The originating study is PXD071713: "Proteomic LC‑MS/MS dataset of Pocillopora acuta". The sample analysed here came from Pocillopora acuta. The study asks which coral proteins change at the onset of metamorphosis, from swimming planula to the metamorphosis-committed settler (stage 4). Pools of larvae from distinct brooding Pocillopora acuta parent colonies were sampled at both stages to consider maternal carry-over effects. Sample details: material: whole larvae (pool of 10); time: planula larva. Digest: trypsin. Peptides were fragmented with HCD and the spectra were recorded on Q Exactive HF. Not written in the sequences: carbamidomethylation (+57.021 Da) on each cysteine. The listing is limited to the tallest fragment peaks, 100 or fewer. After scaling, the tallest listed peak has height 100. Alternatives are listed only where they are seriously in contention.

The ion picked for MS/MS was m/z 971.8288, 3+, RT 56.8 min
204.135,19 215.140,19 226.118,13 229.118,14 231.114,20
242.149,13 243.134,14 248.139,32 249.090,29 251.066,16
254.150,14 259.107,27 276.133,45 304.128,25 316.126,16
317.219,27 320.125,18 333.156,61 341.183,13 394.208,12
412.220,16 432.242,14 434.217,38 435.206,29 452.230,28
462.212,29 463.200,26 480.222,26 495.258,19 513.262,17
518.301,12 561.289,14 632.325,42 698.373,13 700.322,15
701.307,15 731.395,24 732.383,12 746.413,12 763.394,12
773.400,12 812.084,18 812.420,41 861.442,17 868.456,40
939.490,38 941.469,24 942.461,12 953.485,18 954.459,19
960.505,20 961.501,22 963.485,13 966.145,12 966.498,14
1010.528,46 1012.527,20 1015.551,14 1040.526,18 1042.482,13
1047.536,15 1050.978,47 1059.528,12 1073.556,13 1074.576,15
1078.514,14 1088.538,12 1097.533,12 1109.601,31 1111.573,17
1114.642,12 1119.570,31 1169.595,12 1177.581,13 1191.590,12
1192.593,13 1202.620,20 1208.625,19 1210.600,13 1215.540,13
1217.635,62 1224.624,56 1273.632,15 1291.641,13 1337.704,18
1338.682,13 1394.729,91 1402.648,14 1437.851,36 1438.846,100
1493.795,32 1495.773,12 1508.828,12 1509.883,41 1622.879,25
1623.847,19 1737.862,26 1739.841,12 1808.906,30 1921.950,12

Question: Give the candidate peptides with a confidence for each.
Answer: QFGFPVGSATLADEVGIDVAAHVAEDLGK
Assignment confidence: firm

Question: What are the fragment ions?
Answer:
- y2, 204.135
- TL internal, 215.140
- EV internal, 229.118
- VAA internal, 242.149
- a2, 248.139
- PVG internal, 254.150
- b2-17, 259.107
- b2, 276.133
- b3-17, 316.126
- y3, 317.219
- b3, 333.156
- PVGS internal, 341.183
- PVGSA internal, 412.220
- y4, 432.242
- a4, 452.230
- b4-18, 462.212
- b4-17, 463.200
- b4, 480.222
- y5, 561.289
- y6, 632.325
- y7, 731.395
- y8, 868.456
- y9, 939.490
- y19^2+, 961.501
- precursor-17^3+, 966.145
- y10, 1010.528
- y21^2+, 1047.536
- b11-17, 1088.538
- y11, 1109.601
- y23^2+, 1119.570
- y25-18^2+, 1208.625
- y25^2+, 1217.635
- y12, 1224.624
- b13-18, 1273.632
- b13, 1291.641
- y13, 1337.704
- y14, 1394.729
- b14-18, 1402.648
- y15, 1493.795
- y17, 1737.862
- y18, 1808.906

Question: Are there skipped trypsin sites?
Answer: Zero missed sites.